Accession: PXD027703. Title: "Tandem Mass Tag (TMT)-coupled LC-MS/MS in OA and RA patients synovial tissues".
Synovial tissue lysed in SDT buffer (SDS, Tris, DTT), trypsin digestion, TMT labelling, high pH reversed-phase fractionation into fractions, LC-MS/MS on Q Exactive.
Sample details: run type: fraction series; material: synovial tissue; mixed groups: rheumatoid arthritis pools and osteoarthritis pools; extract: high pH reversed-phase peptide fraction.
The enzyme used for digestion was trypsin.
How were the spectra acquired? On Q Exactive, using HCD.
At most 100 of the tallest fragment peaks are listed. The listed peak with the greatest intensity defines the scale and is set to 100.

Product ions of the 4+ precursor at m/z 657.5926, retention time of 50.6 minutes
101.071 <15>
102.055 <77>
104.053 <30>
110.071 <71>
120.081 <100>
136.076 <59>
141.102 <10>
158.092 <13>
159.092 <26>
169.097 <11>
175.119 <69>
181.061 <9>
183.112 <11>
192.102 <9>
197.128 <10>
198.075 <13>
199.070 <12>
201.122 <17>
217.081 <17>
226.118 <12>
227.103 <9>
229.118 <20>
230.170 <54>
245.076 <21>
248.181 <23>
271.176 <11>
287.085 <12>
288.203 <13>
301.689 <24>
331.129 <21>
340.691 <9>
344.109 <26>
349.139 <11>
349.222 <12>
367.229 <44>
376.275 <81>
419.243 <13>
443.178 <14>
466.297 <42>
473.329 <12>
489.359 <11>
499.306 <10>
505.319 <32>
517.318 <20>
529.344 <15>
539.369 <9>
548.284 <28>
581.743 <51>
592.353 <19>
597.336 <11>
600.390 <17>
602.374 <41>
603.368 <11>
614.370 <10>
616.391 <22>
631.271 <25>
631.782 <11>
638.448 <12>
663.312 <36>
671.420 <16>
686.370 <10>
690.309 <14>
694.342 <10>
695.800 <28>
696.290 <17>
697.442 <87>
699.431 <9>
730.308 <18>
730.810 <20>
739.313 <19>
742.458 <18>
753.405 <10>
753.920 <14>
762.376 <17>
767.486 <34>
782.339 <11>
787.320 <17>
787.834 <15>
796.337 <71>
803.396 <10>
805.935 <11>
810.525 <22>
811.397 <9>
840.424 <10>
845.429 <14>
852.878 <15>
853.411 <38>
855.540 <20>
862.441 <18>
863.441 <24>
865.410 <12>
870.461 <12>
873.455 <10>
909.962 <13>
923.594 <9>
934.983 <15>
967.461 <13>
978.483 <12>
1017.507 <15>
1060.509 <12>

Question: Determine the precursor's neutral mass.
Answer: Mass (neutral) 2626.341 Da, computed as (m/z − 1.00728) × 4.

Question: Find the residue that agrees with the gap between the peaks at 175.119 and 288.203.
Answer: Taking the difference yields 113.084, in agreement with leucine or isoleucine (L/I), residue mass 113.084.

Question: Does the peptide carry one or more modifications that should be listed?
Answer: Yes, list a TMT 6/10/11-plex tag on the N-terminus.

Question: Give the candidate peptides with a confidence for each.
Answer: (+229.16)-DRDNDSDDVESNLLLPAGIALR
Confidence: very high
Alternatives: none found

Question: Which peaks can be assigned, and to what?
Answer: 102.06 (immonium E) | 158.09 (y1-NH3) | 175.12 (y1) | 226.12 (internal PAG) | 230.17 (cleaved tag) | 271.18 (y2-NH3) | 288.20 (y2) | 349.22 (y7^2+) | 529.34 (y5) | 581.74 (b8^2+) | 600.39 (y6) | 631.27 (b9^2+) | 695.80 (b10^2+) | 697.44 (y7) | 730.31 (b11-H2O^2+) | 730.81 (b11-NH3^2+) | 739.31 (b11^2+) | 787.32 (b12-H2O^2+) | 787.83 (b12-NH3^2+) | 796.34 (b12^2+) | 810.53 (y8) | 852.88 (b13^2+) | 923.59 (y9)